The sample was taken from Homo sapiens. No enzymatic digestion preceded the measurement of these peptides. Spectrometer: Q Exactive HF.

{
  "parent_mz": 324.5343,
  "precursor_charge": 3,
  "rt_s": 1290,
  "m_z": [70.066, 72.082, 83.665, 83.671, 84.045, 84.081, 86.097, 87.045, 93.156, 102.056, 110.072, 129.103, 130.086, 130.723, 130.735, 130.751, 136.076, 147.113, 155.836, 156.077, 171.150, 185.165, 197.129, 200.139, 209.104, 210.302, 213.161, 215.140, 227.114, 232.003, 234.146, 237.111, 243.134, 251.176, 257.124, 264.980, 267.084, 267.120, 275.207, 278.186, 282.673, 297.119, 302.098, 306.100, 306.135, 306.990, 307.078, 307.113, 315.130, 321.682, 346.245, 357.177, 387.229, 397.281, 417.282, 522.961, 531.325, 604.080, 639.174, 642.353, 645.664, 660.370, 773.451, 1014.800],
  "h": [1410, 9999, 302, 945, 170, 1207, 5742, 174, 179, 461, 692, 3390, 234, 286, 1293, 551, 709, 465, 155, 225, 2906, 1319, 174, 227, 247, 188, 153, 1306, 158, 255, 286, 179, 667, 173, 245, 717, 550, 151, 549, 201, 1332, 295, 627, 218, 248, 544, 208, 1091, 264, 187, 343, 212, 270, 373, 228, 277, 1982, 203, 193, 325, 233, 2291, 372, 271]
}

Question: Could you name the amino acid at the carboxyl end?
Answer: Lysine (K).

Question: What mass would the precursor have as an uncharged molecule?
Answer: That works out to 970.581 Da: (m/z − 1.00728) × 3.

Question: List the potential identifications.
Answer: VVLENAAKK [confident]

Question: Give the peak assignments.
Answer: 72.082 [imm(V)], 84.045 [imm(E-H2O)], 84.081 [imm(K-NH3)], 86.097 [imm(L/I)], 102.056 [imm(E)], 129.103 [y(1)-H2O], 130.086 [y(1)-NH3], 147.113 [y(1)], 171.150 [a(2)], 185.165 [int. VL-CO], 200.139 [int. AK], 213.161 [int. VL], 215.140 [int. LE-CO], 243.134 [int. LE], 257.124 [int. NAA], 275.207 [y(2)], 297.119 [int. ENA-H2O], 315.130 [int. ENA], 321.682 [y(6)-H2O++], 346.245 [y(3)], 357.177 [int. LEN], 387.229 [y(7)++], 417.282 [y(4)], 531.325 [y(5)], 642.353 [y(6)-H2O], 660.370 [y(6)], 773.451 [y(7)]